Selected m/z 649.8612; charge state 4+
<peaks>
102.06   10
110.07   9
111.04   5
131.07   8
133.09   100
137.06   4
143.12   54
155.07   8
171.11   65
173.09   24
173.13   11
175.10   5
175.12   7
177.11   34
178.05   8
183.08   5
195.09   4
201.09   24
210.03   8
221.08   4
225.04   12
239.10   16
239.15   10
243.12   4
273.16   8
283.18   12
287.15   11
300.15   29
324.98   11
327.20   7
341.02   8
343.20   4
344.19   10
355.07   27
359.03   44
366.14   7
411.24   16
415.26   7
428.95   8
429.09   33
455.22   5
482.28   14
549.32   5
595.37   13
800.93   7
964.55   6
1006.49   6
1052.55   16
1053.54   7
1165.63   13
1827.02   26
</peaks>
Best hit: VAEAGSGVVLLLGHQIGGDDLLAHVR - strong
Elemental formula: C114H190N34O35 | Monoisotopic mass: 2595.4133 Da | Explained intensity: 35% | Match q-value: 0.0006 | Measured neutral mass: 2595.416 Da | Order taken from the database: V1-A2, A4-V9, L12-Q15, G17-L21, H24-V25
Ions assigned: 102.06 [imm(E)] | 110.07 [imm(H)] | 143.12 [a2] | 171.11 [b2] | 175.12 [y1] | 300.15 [b3] | 343.20 [internal SGVV] | 411.24 [y3] | 482.28 [y4] | 595.37 [y5] | 800.93 [y15++] | 1052.55 [y10] | 1165.63 [y11] | 1827.02 [y17]

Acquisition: Digestion was done with trypsin. Note that the instrument was Orbitrap Fusion. Charge deconvolution was applied to those fragments whose charge was readable.